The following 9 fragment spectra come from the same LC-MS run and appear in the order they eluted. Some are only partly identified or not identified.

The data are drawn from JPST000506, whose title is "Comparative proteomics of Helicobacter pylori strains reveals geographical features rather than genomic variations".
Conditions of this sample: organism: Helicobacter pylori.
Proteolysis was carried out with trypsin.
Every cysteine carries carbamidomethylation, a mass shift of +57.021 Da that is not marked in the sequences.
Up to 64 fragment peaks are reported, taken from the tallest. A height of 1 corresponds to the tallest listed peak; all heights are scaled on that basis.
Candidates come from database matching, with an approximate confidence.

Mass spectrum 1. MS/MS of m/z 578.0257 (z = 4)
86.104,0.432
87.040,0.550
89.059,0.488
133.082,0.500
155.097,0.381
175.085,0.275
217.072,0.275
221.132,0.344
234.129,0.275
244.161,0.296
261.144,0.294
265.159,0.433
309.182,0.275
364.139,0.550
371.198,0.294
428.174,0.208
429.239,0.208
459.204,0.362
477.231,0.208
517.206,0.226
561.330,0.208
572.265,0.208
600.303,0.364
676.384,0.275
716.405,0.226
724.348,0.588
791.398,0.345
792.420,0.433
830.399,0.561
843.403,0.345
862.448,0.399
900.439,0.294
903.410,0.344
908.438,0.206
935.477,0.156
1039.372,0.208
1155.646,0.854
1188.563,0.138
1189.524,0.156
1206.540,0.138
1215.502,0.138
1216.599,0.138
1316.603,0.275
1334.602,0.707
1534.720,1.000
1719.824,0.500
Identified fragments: [(371.198, "y3"), (830.399, "y7"), (1334.602, "y11"), (724.348, "y12++"), (1534.720, "y13"), (1719.824, "y15"), (217.072, "b2"), (364.139, "b3"), (477.231, "b4"), (1188.563, "y10-NH3"), (1316.603, "y11-H2O"), (908.438, "y16-NH3++")]
Putative peptide: TDFILGQSLEDFLDKTDHSK
ID confidence: 90%
Calculated monoisotopic mass: 2308.1223 Da
Cleavages seen: 9 of 19
Protein match: tRNA U34 carboxymethyltransferase (cmoB, Q9ZKH1)
Protein positions: 221-240
Species: Helicobacter pylori

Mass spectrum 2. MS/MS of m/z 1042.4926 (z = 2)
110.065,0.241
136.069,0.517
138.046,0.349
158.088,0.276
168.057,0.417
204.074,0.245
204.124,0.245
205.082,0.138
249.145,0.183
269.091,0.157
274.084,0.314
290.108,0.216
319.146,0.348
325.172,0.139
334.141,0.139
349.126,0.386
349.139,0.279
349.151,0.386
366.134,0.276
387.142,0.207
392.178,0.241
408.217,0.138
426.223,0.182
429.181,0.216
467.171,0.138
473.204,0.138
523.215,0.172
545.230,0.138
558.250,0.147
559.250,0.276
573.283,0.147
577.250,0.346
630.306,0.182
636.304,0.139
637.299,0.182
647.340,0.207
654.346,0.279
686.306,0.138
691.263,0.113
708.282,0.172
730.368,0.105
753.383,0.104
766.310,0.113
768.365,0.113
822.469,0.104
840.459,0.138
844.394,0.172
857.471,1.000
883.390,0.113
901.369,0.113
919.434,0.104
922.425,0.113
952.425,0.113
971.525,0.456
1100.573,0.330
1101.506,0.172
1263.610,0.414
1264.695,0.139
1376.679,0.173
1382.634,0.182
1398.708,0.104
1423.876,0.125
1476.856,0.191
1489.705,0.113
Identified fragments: [(647.340, "y6"), (857.471, "y8"), (971.525, "y9"), (1100.573, "y10"), (1263.610, "y11"), (1376.679, "y12"), (349.151, "b3"), (577.250, "b5"), (708.282, "b6"), (630.306, "y6-NH3"), (840.459, "y8-NH3"), (1489.705, "y13-H2O"), (559.250, "b5-H2O"), (691.263, "b6-NH3"), (158.088, "a2"), (392.178, "int. YLD"), (523.215, "int. YLDM"), (654.346, "int. PLNTLD")]
Putative peptide: NAYLDMLYENPLNTLDGK
ID confidence: 45%
Also possible: NAYLDMLYENPLNTIDGK 45%

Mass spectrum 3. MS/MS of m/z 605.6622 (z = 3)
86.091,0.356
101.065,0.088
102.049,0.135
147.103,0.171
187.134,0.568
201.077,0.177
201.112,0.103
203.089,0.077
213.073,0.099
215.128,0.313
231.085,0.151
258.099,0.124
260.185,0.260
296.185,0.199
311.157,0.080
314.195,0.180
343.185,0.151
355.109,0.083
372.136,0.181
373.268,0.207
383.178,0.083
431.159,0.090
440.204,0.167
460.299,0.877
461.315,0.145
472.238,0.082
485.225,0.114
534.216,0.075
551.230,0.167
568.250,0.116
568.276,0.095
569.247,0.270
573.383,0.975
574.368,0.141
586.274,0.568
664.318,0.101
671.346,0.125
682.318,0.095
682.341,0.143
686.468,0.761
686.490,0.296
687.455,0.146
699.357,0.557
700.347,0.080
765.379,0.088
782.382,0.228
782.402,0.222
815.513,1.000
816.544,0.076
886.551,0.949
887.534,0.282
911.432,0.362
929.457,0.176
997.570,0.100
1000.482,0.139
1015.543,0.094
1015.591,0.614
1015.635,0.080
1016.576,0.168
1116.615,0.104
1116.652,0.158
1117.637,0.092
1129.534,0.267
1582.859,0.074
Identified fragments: [(260.185, "y2"), (373.268, "y3"), (460.299, "y4"), (573.383, "y5"), (686.490, "y6"), (815.513, "y7"), (886.551, "y8"), (1015.591, "y9"), (1116.652, "y10"), (215.128, "b2"), (343.185, "b3"), (472.238, "b4"), (586.274, "b5"), (699.357, "b6"), (929.457, "b8"), (1000.482, "b9"), (1129.534, "b10"), (997.570, "y9-H2O"), (1582.859, "y14-H2O"), (568.276, "b5-H2O"), (569.247, "b5-NH3"), (682.341, "b6-NH3"), (782.402, "b7-H2O"), (911.432, "b8-H2O"), (485.225, "int. LQEN"), (1117.637, "y10 13C")]
Putative peptide: TLQENITEAELLSLIK
ID confidence: 99%
Calculated monoisotopic mass: 1814.0037 Da
Cleavages seen: 13 of 15
Protein match: Bifunctional protein FolD (folD, A0ABD6HI99)
Protein positions: 74-89
Species: Helicobacter pylori

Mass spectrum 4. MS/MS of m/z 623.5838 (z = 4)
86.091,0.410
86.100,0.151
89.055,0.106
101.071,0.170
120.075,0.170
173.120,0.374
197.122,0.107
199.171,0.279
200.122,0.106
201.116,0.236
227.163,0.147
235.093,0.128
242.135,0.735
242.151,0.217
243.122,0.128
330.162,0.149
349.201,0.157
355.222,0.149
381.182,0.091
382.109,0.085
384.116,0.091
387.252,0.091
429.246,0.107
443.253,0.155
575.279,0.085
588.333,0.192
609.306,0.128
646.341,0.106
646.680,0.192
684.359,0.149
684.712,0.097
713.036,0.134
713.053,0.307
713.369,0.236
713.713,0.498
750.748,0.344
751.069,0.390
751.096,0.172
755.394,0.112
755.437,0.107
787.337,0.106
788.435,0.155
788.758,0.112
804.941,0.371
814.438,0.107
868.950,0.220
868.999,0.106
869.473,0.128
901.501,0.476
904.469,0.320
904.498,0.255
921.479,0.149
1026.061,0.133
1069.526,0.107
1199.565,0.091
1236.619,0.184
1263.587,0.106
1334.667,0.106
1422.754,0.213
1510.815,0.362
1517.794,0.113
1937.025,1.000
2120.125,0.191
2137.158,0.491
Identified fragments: [(588.333, "y5"), (901.501, "y8"), (429.246, "y11+++"), (1422.754, "y12"), (755.394, "y13++"), (804.941, "y14++"), (868.950, "y15++"), (904.498, "y16++"), (1937.025, "y17"), (646.341, "y17+++"), (2137.158, "y19"), (713.053, "y19+++"), (750.748, "y20+++"), (788.435, "y21+++"), (242.151, "b3"), (355.222, "b4"), (755.437, "b8"), (2120.125, "y19-NH3"), (101.071, "a2"), (330.162, "int. SLE"), (443.253, "int. ISLE"), (646.680, "y17+++ 13C"), (751.069, "y20+++ 13C"), (788.758, "y21+++ 13C")]
Putative peptide: GALISLEAQVSHRLDALENSVIR
ID confidence: 99%
Calculated monoisotopic mass: 2490.3554 Da
Cleavages seen: 12 of 22

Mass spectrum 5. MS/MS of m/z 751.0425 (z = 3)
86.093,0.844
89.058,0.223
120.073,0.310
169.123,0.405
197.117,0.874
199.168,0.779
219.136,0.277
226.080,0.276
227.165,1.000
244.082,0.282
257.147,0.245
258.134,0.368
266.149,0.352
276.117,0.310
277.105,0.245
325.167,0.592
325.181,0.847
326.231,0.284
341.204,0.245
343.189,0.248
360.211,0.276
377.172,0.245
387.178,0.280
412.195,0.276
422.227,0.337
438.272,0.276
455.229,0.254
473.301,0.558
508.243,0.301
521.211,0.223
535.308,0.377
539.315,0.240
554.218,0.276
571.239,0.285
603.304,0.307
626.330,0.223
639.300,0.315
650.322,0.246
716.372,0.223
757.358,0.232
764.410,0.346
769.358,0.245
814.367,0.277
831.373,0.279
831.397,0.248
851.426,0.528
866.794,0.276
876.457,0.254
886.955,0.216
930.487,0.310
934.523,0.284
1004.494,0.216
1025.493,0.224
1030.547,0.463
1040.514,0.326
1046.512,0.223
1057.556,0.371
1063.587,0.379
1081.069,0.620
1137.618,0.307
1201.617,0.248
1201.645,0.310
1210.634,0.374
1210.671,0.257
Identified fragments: no assignments
Putative peptide: unknown

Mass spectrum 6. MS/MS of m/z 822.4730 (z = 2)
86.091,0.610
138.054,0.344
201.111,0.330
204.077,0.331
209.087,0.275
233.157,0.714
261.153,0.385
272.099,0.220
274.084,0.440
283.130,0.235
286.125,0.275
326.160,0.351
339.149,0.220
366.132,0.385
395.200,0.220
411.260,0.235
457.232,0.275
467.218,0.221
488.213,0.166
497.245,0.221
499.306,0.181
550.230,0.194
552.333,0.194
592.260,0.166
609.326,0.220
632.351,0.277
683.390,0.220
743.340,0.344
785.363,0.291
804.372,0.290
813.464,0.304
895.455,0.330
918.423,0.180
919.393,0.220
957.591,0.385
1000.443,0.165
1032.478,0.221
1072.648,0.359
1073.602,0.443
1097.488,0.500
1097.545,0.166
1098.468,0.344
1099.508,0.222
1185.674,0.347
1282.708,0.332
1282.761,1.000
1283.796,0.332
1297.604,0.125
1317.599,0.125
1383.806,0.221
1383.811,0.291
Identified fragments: [(632.351, "y5"), (957.591, "y8"), (1072.648, "y9"), (1185.674, "y10"), (1282.761, "y11"), (1383.811, "y12"), (261.153, "b2"), (499.306, "y4-H2O"), (683.390, "y12-H2O++"), (233.157, "a2"), (813.464, "parent-H2O++"), (457.232, "int. IVDE"), (552.333, "int. PIDII")]
Putative peptide: IFTPIDIIVDEIKK
ID confidence: 90%
Calculated monoisotopic mass: 1642.9546 Da
Cleavages seen: 6 of 13

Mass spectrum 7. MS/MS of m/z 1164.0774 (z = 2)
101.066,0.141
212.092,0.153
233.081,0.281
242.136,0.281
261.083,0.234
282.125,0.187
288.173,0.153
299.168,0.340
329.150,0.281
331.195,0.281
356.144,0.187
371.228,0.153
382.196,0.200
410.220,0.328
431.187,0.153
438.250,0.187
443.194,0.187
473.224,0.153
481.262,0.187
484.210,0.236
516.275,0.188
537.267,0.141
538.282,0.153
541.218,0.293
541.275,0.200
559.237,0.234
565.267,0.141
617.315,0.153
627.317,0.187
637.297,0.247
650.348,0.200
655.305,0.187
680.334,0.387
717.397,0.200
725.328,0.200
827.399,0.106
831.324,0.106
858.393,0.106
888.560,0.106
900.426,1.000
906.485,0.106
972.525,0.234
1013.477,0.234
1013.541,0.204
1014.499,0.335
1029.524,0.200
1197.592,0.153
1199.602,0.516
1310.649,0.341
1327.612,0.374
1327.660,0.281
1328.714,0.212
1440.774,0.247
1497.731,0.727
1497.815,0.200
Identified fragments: [(680.334, "y6"), (900.426, "y8"), (1013.477, "y9"), (1199.602, "y11"), (1327.660, "y12"), (1440.774, "y13"), (1497.731, "y14"), (261.083, "b2"), (559.237, "b5"), (1310.649, "y12-NH3"), (484.210, "b4-H2O"), (655.305, "b6-NH3"), (1197.592, "b12-H2O"), (299.168, "int. LQG")]
Putative peptide: EMLQGLASGIQSVIGYGYEGVR
ID confidence: 90%
Calculated monoisotopic mass: 2326.1627 Da
Cleavages seen: 9 of 21

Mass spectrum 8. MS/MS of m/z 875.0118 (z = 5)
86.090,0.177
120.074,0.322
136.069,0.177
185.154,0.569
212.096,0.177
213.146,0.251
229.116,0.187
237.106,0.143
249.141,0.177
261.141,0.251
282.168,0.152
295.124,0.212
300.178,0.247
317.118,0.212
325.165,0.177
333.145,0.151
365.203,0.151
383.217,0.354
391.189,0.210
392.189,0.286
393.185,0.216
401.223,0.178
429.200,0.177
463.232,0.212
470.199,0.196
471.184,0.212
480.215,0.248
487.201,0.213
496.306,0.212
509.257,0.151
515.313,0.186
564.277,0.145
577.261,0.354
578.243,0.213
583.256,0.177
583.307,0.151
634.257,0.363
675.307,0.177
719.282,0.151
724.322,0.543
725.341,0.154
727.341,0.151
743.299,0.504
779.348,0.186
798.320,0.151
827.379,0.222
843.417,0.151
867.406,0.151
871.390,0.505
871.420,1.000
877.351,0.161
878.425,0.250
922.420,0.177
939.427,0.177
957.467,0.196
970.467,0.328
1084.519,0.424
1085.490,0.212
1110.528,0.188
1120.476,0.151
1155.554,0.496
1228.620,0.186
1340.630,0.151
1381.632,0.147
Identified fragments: [(392.189, "y3"), (463.232, "y4"), (577.261, "y5"), (724.322, "y6"), (871.420, "y7"), (970.467, "y8"), (1084.519, "y9"), (1155.554, "y10"), (1340.630, "y12"), (727.341, "y13++"), (300.178, "b3"), (401.223, "b4"), (282.168, "b3-H2O"), (383.217, "b4-H2O"), (496.306, "b5-H2O"), (391.189, "int. YLN"), (480.215, "int. FFNA"), (743.299, "int. PNM[Oxidation]QQQ")]
Putative peptide: VLSTIGSQTNYGTNTNFPNM[Oxidation]QQQLTYLNAANVFFNAMNK
ID confidence: 90%
Calculated monoisotopic mass: 4370.0736 Da
Cleavages seen: 12 of 38

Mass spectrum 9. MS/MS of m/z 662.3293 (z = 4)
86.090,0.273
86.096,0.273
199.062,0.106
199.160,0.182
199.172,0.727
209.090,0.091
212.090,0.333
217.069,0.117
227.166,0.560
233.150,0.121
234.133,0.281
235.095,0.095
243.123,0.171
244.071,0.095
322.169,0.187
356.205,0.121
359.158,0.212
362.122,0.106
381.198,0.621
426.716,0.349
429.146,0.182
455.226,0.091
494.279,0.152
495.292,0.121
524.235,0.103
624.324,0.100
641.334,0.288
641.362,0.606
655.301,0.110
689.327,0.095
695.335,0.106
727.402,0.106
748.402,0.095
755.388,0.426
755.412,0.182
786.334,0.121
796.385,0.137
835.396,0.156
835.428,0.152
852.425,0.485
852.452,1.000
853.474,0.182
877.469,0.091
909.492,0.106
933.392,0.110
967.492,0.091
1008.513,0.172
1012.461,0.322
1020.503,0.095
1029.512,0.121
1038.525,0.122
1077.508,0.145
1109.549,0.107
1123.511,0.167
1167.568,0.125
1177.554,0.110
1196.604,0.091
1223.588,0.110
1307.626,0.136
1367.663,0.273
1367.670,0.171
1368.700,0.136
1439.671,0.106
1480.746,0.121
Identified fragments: [(234.133, "y2"), (381.198, "y3"), (494.279, "y4"), (641.362, "y5"), (755.412, "y6"), (852.452, "y7"), (426.716, "y7++"), (227.166, "b2"), (356.205, "b3"), (933.392, "b8"), (1367.670, "b12"), (1480.746, "b13"), (624.324, "y5-NH3"), (835.428, "y7-NH3"), (1077.508, "y9-H2O"), (1029.512, "y18-NH3++"), (655.301, "b6-H2O"), (786.334, "b7-H2O"), (199.172, "a2"), (359.158, "int. PNF"), (86.096, "L/I immonium")]
Putative peptide: LLESETMELLHAIAENPNFLFSK
ID confidence: 90%
Calculated monoisotopic mass: 2645.3411 Da
Cleavages seen: 11 of 22
Protein match: CAG pathogenicity island protein 13 (cagS, P97227)
Protein positions: 90-112
Species: Helicobacter pylori